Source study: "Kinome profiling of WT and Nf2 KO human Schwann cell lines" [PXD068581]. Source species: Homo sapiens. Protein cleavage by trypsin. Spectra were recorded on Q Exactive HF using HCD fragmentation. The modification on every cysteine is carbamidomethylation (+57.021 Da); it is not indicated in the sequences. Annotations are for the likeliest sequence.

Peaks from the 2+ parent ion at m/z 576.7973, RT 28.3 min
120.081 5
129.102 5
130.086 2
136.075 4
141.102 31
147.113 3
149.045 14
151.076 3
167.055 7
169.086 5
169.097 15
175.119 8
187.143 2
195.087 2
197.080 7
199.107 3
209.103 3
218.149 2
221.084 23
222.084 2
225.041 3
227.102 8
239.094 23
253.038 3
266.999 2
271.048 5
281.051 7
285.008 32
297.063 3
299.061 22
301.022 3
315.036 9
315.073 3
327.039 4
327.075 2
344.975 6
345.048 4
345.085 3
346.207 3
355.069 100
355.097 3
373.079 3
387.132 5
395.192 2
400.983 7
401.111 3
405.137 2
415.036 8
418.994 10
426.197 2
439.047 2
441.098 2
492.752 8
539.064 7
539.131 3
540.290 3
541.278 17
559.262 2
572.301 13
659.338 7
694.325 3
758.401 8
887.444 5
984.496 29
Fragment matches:
y1-H2O+: 129.102
y1-NH3+: 130.086
a2+: 141.102
y1+: 147.113
b2+: 169.097
y2+: 218.149
y3+: 346.207
b4+: 395.192
internal PEQA: 426.197
y9++: 492.752
y10++: 541.278
y5+: 572.301
y6+: 659.338
y7+: 758.401
y8+: 887.444
y9+: 984.496
Proposed sequence: APPEVSPEQAK (very high)
Formula: C50H81N13O18 | Error: -1.9 ppm | Intensity explained: 28% | Backbone bonds with an ion: 9 of 10 | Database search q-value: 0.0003 | Species: Homo sapiens | Precursor neutral mass: 1151.580 Da | Specificity: one end was not made by the enzyme | Order not fixed by the main ion series: P7-E8